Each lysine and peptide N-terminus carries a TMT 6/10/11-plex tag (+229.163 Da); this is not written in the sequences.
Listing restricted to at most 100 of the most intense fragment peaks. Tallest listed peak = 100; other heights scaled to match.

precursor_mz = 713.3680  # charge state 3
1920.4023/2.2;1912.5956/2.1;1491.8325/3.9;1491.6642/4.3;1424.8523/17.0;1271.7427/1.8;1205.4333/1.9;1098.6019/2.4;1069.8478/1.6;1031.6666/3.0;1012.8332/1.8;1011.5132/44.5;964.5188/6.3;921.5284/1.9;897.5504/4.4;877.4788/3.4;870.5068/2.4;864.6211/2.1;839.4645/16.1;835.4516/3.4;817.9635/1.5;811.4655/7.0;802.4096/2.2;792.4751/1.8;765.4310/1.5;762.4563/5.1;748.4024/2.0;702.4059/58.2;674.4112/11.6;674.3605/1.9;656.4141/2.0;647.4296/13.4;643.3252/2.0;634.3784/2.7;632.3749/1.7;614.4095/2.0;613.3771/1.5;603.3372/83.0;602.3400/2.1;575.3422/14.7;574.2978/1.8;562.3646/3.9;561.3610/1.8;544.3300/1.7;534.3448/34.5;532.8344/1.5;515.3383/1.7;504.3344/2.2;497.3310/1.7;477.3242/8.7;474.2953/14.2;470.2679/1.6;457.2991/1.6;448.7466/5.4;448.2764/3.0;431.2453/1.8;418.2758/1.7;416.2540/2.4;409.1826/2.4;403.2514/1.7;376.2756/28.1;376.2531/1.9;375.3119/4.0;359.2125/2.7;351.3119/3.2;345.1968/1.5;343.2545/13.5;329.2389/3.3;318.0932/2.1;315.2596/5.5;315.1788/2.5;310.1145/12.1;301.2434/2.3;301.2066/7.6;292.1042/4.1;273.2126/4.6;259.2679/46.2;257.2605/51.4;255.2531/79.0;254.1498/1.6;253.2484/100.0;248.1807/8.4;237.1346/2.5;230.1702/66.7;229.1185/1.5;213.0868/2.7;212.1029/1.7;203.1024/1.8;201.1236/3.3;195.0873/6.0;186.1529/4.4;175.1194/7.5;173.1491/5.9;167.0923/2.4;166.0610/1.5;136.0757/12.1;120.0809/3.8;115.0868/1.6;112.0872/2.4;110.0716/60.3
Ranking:
* LMEVHGDYSDDIGTK	99%
Modifications: only the fixed ones
Mass error: +2.5 ppm
Share of listed intensity explained: 54%
Backbone bonds with an ion: 14 of 14
Taxon: Pisum sativum
Measured neutral mass: 2137.082 Da
Matched peaks: 376.2756 [y1], 477.3242 [y2], 534.3448 [y3], 647.4296 [y4], 762.4563 [y5], 877.4788 [y6], 964.5188 [y7], 343.2545 [b1], 474.2953 [b2], 603.3372 [b3], 702.4059 [b4], 839.4645 [b5], 448.7466 [b6^2], 1011.5132 [b7], 1491.6642 [b11], 315.2596 [a1], 575.3422 [a3], 674.4112 [a4], 811.4655 [a5], 167.0923 [int. HG-28], 195.0873 [int. HG], 201.1236 [int. EV-28], 229.1185 [int. EV], 237.1346 [int. VH], 310.1145 [int. HGD], 318.0932 [int. SDD], 409.1826 [int. VHGD], 110.0716 [immonium H], 136.0757 [immonium Y], 230.1702 [tag ion]

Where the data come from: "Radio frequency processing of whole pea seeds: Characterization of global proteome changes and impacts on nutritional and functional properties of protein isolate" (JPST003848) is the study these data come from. The sample analysed here came from Lathyrus oleraceus subsp. oleraceus. Digestion: trypsin. Tandem mass spectra were obtained on Q Exactive.